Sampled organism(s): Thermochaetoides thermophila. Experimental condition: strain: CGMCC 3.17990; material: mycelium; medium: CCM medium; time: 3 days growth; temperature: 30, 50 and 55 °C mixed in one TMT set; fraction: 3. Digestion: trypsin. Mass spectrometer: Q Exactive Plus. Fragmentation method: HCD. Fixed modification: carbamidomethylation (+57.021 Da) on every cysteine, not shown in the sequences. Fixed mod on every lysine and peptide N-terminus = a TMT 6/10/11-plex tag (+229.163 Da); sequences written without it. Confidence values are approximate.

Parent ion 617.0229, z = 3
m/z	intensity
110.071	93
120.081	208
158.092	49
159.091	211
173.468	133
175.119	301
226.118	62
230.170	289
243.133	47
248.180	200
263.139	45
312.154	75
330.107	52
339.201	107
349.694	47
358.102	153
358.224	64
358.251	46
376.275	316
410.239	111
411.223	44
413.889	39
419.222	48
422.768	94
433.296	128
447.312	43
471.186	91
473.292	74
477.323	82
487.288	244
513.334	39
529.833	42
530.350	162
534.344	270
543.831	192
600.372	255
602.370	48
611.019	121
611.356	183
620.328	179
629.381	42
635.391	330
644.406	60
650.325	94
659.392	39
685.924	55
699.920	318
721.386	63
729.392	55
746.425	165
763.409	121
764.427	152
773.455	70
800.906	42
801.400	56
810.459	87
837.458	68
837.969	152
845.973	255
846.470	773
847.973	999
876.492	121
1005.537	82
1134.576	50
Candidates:
1. QKEEILAQFER [99%]
Mods: only the fixed ones
Monoisotopic mass: 1848.0511 Da
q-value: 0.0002
Protein match: SWI5-dependent HO expression protein 3 (CTHT_0073240, G0SHS9)
Position in protein: 475-485
Species: Chaetomium thermophilum
Neutral mass: 1848.047 Da
Order not shown by the fragments: A7-Q8
Peak annotations: 120.081 = imm(F), 158.092 = y1-17, 175.119 = y1, 226.118 = y3^2+, 230.170 = intact tag, 358.224 = b1, 422.768 = b3^2+, 487.288 = b4^2+, 543.831 = b5^2+, 600.372 = b6^2+, 611.019 = p-18^3+, 611.356 = p-18^3+ M+1, 650.325 = y5, 699.920 = b8^2+, 746.425 = y10^2+, 763.409 = y6, 773.455 = b9^2+, 837.969 = b10^2+, 876.492 = y7, 1005.537 = y8, 1134.576 = y9